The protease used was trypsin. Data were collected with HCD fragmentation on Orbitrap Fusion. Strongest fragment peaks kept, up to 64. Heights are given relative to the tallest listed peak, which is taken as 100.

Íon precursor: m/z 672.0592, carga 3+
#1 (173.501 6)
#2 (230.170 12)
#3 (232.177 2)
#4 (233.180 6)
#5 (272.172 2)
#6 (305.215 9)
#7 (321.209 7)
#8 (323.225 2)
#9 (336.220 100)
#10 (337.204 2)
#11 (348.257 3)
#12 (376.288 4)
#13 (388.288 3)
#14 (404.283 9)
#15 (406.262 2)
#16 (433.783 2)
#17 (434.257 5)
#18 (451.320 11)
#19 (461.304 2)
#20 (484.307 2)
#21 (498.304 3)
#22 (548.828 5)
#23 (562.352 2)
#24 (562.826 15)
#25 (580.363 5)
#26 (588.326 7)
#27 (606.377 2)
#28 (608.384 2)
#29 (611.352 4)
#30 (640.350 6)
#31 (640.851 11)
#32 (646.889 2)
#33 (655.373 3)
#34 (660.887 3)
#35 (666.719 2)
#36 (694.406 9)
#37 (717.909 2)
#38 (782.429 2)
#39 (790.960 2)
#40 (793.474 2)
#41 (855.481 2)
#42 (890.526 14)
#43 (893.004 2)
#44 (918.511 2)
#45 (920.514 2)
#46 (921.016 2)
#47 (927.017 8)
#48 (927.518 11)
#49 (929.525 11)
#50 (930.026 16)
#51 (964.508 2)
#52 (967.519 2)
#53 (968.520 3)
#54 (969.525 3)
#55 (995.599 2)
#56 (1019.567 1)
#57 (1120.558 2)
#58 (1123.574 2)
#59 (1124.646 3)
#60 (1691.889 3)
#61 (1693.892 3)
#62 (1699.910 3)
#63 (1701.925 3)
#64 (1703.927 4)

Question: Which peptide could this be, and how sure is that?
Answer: {"(+304.21)-EK(+304.21)EEPVNEK(+304.21)": 0.99}

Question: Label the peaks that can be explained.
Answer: y(1) +K(+304.21) at 451.320, y(2) +E at 580.363, y(3) +N at 694.406, y(4) +V at 793.474, y(5) +P at 890.526, y(6) +E at 1019.567, y(8)++ +K(+304.21)E at 790.960, b(1) +(+304.21)-E at 434.257, b(2)++ +K(+304.21) at 433.783, b(3) +E at 995.599, b(3)++ at 498.304, b(4) +E at 1124.646, b(4)++ at 562.826, b(5)++ +P at 611.352, b(6)++ +V at 660.887, b(7)++ +N at 717.909, b(8)++ +E at 782.429, y(2)-H2O at 562.352, a(1) at 406.262, tag ion at 305.215

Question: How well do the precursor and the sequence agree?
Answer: From the calculated m/z, 672.0594, an error of -0.3 ppm follows.

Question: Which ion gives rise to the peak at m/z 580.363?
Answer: m/z 580.363 is assigned as y(2), that is, the last 2 residues (EK), charge 1+.

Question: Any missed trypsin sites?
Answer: 1 in total, after K2.

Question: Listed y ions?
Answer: y1, y2, y3, y4, y5, y6 and y8.